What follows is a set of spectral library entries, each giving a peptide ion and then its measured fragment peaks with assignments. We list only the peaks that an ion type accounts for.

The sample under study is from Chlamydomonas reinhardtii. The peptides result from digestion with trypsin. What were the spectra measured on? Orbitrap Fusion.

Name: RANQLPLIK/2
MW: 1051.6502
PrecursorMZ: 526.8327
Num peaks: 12
129.102 397 y_1-H2O+
130.086 360 y_1-NH3+
147.113 508 y_1+
260.197 216 y_2+
340.695 374 b_6++
470.246 333 b_4+
470.333 251 y_4+
583.331 723 b_5+
765.473 464 a_7+
793.468 999 b_7+
878.556 525 a_8+
906.552 551 b_8+
Estimated confidence: 0.99